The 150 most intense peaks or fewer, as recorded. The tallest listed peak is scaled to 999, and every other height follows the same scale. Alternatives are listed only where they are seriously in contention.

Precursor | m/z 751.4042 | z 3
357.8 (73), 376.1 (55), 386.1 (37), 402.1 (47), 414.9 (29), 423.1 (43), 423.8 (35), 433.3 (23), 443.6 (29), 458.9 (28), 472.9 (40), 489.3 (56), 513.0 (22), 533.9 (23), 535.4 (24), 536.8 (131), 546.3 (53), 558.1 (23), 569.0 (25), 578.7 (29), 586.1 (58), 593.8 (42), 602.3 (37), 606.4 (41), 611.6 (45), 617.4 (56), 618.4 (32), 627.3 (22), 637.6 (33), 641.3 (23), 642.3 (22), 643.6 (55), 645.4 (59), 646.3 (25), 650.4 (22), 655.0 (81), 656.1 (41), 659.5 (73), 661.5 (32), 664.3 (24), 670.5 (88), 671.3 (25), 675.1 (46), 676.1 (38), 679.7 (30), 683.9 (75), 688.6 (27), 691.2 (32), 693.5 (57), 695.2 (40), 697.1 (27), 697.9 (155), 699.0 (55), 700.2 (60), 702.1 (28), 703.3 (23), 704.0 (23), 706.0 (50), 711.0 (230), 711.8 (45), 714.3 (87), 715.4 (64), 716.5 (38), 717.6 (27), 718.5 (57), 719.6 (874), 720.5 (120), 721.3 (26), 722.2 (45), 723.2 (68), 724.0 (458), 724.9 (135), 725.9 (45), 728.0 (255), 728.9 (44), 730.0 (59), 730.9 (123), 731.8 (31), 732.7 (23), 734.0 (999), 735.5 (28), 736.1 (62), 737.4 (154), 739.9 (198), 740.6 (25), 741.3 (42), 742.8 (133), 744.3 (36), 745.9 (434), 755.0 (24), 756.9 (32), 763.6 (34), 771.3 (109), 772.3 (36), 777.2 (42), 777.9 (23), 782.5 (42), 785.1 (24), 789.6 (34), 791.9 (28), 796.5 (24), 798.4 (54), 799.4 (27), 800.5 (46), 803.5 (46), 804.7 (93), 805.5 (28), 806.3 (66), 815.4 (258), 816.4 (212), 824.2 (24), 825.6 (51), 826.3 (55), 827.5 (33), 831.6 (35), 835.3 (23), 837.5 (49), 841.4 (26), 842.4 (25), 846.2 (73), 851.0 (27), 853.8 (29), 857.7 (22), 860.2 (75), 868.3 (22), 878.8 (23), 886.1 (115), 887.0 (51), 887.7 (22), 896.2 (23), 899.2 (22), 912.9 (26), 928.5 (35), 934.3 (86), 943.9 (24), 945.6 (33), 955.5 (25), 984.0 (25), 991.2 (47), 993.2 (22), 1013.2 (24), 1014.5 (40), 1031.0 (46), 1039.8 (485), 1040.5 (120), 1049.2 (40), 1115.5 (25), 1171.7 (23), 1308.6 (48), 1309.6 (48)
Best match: (+229.16)-RSESRVPPPSDAPLPFDR [firm, 99%]
Chemical formula: C96[13C]4H159N28[15N]O30
Precursor mass error: -0.2 ppm
Intensity explained: 18%
Bond coverage: 5 of 17
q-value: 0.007
Protein match: Complement C1q tumor necrosis factor-related protein 5 (C1QTNF5, Q9BXJ0)
Protein positions: 110-127
Stretches of unproven order: S2-E3, S4-V6, P7-D11, A12-D17
Fragment assignments: 719.6 -> b(11)²⁺ | 1039.8 -> b(17)²⁺ | 815.4 -> y(7) | 934.3 -> y(17)²⁺ | 655.0 -> y(12)²⁺ | 1308.6 -> y(12) | 1309.6 -> y(12) 13C | 602.3 -> b(3)

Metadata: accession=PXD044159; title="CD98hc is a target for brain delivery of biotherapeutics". The sample was prepared from Homo sapiens. The protein sample was treated with trypsin for digestion. These are CID spectra acquired on Orbitrap Fusion. Fragment masses are of low resolution, good to about 0.5 m/z.